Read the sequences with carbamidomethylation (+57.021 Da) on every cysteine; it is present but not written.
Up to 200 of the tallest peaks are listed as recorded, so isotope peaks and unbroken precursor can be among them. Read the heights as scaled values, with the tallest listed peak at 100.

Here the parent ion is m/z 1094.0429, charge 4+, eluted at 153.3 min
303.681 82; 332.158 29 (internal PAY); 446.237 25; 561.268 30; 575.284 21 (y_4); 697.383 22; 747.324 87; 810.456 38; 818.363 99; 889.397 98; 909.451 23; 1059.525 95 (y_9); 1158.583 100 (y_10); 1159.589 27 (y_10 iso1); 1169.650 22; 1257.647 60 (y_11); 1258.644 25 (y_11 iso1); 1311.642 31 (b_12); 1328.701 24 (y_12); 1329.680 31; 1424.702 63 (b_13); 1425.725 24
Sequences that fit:
#1 TVAMINKYFGGEIPAYVENVTDFDADLAAVVADNLAQYHK (prob. 60%)
#2 none of these (prob. 40%)
Measured neutral mass: 4372.142 Da

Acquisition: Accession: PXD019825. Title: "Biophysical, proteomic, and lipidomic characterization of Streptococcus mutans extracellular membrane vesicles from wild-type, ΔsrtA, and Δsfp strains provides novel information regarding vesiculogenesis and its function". Sample origin: Streptococcus mutans serotype C. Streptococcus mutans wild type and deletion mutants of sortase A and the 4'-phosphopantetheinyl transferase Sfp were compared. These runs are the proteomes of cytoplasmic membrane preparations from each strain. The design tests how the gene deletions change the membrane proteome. Recorded for this sample: material: cytoplasmic membrane; medium: Terleckyj defined medium; genotype: wild type. Digest: trypsin. The data come from Q Exactive HF.